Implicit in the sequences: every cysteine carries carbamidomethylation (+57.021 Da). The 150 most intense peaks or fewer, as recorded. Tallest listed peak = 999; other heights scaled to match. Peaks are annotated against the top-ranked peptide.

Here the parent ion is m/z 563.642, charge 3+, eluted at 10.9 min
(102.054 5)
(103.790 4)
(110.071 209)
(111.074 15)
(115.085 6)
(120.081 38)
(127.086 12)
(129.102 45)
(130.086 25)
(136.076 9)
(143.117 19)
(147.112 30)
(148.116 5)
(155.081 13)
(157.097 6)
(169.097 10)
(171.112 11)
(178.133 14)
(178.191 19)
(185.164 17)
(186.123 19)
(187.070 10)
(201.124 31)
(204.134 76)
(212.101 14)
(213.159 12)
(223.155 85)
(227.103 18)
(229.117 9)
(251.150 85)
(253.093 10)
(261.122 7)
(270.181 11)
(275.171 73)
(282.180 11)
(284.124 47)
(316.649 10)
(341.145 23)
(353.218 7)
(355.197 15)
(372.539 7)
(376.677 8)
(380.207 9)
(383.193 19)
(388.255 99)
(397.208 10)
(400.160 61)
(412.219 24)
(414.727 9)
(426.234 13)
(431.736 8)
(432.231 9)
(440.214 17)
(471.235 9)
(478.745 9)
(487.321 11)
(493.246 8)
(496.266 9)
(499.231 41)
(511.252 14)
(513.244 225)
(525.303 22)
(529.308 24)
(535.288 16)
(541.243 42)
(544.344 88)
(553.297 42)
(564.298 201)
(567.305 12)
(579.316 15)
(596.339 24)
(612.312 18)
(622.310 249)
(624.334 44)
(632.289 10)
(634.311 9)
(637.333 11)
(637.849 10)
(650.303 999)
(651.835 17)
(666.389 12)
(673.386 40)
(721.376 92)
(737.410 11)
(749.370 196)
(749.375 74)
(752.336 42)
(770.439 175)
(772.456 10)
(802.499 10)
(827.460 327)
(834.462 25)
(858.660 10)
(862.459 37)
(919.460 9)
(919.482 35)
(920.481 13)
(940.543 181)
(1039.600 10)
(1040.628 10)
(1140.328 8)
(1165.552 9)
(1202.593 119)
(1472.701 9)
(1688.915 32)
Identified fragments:
m/z 147.11: y1
m/z 204.13: y2
m/z 275.17: y3
m/z 388.26: y4
m/z 487.32: y5
m/z 544.34: y6
m/z 673.39: y7
m/z 770.44: y8
m/z 827.46: y9
m/z 940.54: y10
m/z 251.15: b2
m/z 513.24: b4
m/z 650.30: b5
m/z 749.38: b6
m/z 862.46: b7
m/z 431.74: b7 2+
m/z 919.48: b8
m/z 1202.59: b11
m/z 129.10: y1-H2O
m/z 130.09: y1-NH3
m/z 186.12: y2-H2O
m/z 380.21: b3-H2O
m/z 632.29: b5-H2O
m/z 316.65: b5-H2O 2+
m/z 223.16: a2
m/z 622.31: a5
m/z 721.38: a6
m/z 834.46: a7
m/z 1688.92: parent
m/z 127.09: int. GP-CO
m/z 143.12: int. IG-CO
m/z 155.08: int. GP
m/z 157.10: int. GV
m/z 171.11: int. IG
m/z 185.16: int. VI-CO
m/z 187.07: int. EG
m/z 213.16: int. VI
m/z 227.10: int. PE
m/z 253.09: int. DH
m/z 270.18: int. VIG
m/z 284.12: int. GPE
m/z 341.15: int. GPEG
m/z 383.19: int. PEGV
m/z 397.21: int. IGPE
m/z 400.16: int. FDH
m/z 499.23: int. FDHV
m/z 102.05: E immonium
m/z 110.07: H immonium
m/z 120.08: F immonium
m/z 111.07: H immonium isotope
m/z 148.12: y1 isotope
m/z 920.48: b8 isotope
Peptide: HIFDHVIGPEGVLAGK
Match confidence: 99%
Backbone bonds with an ion: 13 of 15; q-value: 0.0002; Precursor neutral mass: 1687.904 Da; Stretches of unproven order: H1-I2, F3-D4

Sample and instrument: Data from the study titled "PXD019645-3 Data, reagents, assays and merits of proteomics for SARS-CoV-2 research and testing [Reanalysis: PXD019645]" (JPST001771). Cell lysates digested, peptides fractionated into many fractions (possibly stable isotope labelled), analysed by LC-MS/MS on an Orbitrap Fusion Lumos; reanalysed with MaxQuant. Experimental condition: material: cells. Enzyme used for proteolysis: trypsin. These spectra were measured on Orbitrap Fusion Lumos.